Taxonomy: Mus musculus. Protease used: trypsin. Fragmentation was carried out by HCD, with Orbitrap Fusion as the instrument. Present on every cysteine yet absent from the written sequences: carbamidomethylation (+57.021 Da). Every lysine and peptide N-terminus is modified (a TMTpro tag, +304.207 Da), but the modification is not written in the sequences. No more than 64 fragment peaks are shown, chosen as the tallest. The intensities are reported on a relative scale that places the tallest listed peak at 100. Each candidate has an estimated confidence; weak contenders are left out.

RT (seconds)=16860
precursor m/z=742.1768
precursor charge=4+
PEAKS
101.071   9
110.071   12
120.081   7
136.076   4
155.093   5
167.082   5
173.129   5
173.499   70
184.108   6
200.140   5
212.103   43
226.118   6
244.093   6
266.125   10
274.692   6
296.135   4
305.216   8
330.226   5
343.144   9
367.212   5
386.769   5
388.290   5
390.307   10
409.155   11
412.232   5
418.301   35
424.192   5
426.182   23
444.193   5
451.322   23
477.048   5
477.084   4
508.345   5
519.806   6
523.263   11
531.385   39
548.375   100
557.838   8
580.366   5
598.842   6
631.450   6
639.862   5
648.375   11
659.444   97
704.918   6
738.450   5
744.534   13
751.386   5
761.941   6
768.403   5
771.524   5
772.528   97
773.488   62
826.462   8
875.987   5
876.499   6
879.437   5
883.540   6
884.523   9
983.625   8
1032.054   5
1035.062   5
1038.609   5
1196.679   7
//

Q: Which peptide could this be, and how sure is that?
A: LLQLPNMTVENIVSAHQPQPK
Certainty: 0.99

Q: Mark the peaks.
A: 101.07 -> imm Q | 110.07 -> imm H | 184.11 -> int(PN-CO) | 212.10 -> int(PN) | 226.12 -> int(QP) | 244.09 -> int(EN) | 266.13 -> int(HQ) | 274.69 -> y2++ | 296.14 -> int(SAH) | 305.22 -> intact tag | 343.14 -> int(PNM) | 390.31 -> a1 | 418.30 -> b1 | 444.19 -> int(PNMT) | 451.32 -> y1 | 519.81 -> y6++ | 531.39 -> b2 | 548.38 -> y2 | 598.84 -> y8++ | 631.45 -> a3 | 639.86 -> y9-NH3++ | 648.38 -> y9++ | 659.44 -> b3 | 704.92 -> y10++ | 744.53 -> a4 | 761.94 -> y11++ | 772.53 -> b4 | 773.49 -> y4 | 826.46 -> y12++ | 884.52 -> y5-NH3 | 983.63 -> b6 | 1038.61 -> y6 | 1196.68 -> y8

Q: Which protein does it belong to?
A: Ubiquitin-associated protein 2 (Ubap2, Q91VX2), residues 481 to 501.

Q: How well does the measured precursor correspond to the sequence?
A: Since the calculated m/z is 742.1752, the error works out to +2.2 ppm.

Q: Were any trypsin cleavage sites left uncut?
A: None were missed.